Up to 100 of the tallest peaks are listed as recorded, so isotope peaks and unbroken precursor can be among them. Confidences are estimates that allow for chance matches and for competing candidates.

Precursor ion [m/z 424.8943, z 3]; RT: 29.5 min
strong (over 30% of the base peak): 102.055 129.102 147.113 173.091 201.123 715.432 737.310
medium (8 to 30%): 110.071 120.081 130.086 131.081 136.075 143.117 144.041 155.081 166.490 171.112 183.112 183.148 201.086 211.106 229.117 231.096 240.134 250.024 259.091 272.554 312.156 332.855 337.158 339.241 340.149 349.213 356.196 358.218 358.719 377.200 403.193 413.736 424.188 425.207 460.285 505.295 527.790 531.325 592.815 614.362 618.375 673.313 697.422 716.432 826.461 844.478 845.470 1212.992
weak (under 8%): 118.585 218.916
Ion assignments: 147.113 y1 +K, 377.200 y3 +TE, 505.295 y4 +K, 618.375 y5 +L, 715.432 y6 +P, 358.218 y6 2+, 844.478 y7 +E, 201.086 b2 +AE, 129.102 y1-H2O, 130.086 y1-NH3, 697.422 y6-H2O, 349.213 y6-H2O 2+, 826.461 y7-H2O, 413.736 y7-H2O 2+, 527.790 y9-H2O 2+, 173.091 a2, 102.055 imm E, 358.719 y6 2+ M+1, 716.432 y6 M+1
Leading candidate: AEEVEPLKTEK
Confidence: 0.99
Close rivals: none
Mods: none
Backbone bonds with an ion: 7 of 10
Protein: Uncharacterized protein (GXM18_27665, A0ABX6JFN6)
Residues: 51-61
Order not shown by the fragments: A1-E2, E3-V4, T9-E10

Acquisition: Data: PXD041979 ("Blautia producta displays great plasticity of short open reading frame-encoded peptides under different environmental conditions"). Sample: Blautia producta ATCC 27340 = DSM 2950. Conditions of this sample: strain: DSM 2950; genome: CP039126; material: cells; time: exponential phase; medium: YCFA; extract: low-molecular-weight fraction, basic depletion (ACN/TEAB). The proteins were cleaved with trypsin. Fragmentation: HCD.